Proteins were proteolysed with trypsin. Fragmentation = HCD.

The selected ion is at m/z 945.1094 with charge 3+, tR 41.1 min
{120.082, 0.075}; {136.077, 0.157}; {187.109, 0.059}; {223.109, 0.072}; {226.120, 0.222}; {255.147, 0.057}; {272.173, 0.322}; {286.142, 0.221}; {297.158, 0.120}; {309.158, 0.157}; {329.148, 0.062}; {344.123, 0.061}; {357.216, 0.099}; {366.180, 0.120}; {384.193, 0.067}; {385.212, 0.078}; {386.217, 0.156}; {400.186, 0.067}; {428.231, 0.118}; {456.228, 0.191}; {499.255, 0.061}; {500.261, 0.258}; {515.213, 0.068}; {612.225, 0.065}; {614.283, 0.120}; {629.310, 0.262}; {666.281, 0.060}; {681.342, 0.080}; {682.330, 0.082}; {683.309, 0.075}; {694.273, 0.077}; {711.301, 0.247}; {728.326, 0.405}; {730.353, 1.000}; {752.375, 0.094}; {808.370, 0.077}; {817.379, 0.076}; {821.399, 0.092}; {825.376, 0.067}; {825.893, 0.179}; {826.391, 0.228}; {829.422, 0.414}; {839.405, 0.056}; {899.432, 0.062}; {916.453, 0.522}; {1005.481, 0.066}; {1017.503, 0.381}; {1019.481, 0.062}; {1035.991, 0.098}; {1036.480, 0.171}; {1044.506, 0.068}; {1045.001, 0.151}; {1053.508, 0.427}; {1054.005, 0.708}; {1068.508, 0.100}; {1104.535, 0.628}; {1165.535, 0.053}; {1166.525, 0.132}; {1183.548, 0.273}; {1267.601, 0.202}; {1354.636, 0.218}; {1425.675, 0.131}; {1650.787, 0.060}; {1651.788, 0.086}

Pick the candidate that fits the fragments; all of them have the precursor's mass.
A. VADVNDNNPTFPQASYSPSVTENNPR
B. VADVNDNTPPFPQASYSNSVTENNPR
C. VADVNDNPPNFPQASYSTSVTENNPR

(C)
Match counts for b and y ions: 13 for A, 14 for B and 24 for C.

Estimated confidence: high, 99%
Explained peaks:
272.173,y2
386.217,y3
500.261,y4
629.310,y5
730.353,y6
829.422,y7
916.453,y8
1017.503,y9
1104.535,y10
1267.601,y11
1354.636,y12
1425.675,y13
1650.787,y15
825.893,y15++
899.432,y16++
1053.508,y19++
286.142,b3
385.212,b4
499.255,b5
614.283,b6
728.326,b7
825.376,b8
1036.480,b10
1183.548,b11
255.147,y2-NH3
817.379,y15-NH3++
1044.506,y19-H2O++
1045.001,y19-NH3++
711.301,b7-NH3
1165.535,b11-H2O
1166.525,b11-NH3
357.216,a4
187.109,int. SV
226.120,int. PQ
297.158,int. PQA
309.158,int. NPP
329.148,int. DVN
344.123,int. NDN
384.193,int. PQAS
400.186,int. ADVN
456.228,int. PPNF
681.342,int. PPNFPQ
120.082,immonium F
136.077,immonium Y
826.391,y15++ 13C
1054.005,y19++ 13C
1651.788,y15 13C